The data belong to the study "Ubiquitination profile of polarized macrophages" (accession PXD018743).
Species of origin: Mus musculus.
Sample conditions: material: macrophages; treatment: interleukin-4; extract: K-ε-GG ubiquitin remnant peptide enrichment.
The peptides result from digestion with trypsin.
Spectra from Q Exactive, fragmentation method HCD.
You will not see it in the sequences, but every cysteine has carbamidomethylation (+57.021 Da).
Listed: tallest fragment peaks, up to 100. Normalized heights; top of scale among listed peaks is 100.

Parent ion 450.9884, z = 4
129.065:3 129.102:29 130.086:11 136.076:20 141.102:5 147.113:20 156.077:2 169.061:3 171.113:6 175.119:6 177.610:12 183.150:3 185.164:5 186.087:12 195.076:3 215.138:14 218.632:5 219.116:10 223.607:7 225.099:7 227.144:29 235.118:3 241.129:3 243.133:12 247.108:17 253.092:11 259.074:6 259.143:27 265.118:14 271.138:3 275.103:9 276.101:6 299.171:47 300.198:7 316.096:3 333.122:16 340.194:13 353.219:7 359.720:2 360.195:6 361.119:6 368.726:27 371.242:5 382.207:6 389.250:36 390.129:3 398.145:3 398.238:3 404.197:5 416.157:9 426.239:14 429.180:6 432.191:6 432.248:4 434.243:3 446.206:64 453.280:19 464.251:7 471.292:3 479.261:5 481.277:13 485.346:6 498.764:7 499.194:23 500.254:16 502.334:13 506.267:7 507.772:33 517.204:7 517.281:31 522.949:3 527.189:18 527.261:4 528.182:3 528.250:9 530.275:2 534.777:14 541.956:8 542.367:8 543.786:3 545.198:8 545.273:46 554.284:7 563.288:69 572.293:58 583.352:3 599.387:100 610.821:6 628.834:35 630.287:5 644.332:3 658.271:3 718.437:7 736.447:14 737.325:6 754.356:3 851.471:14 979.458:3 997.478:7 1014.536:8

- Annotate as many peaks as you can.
  129.102 -> y1-H2O, 130.086 -> y1-NH3, 136.076 -> Imm-Y, 147.113 -> y1, 171.113 -> b2, 186.087 -> internal GQ, 215.138 -> internal LE-CO, 225.099 -> internal DH-CO, 235.118 -> internal HP, 243.133 -> internal LE, 253.092 -> internal DH, 276.101 -> internal QM(+15.99), 299.171 -> b3, 300.198 -> y4 2+, 333.122 -> internal GQM(+15.99), 360.195 -> internal M(+15.99)VL, 368.726 -> y5 2+, 371.242 -> y2-H2O, 382.207 -> b4-CH4SO, 389.250 -> y2, 416.157 -> internal YDH, 426.239 -> y6 2+, 429.180 -> b4-NH3, 432.191 -> internal GQM(+15.99)V, 446.206 -> b4, 453.280 -> internal PLK(+114.04), 481.277 -> b5-CH4SO, 498.764 -> y7-H2O 2+, 502.334 -> y3, 507.772 -> y7 2+, 517.281 -> a5, 527.261 -> b5-H2O, 528.250 -> b5-NH3, 545.198 -> internal EYDH, 545.273 -> b5, 563.288 -> y13 3+, 572.293 -> y8 2+, 599.387 -> y4, 628.834 -> y9 2+, 736.447 -> y5, 851.471 -> y6, 1014.536 -> y7

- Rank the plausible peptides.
  #1 LGQM(+15.99)VLEYDHPLK(+114.04)K [0.99]

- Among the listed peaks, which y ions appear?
  y1, y2, y3, y4, y5, y6, y7, y8, y9 and y13.

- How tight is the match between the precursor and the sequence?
  m/z calculated: 450.9883. Resulting error: +0.3 ppm.

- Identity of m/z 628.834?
  m/z 628.834 is y9 2+: the last 9 residues (LEYDHPLKK), charge 2+.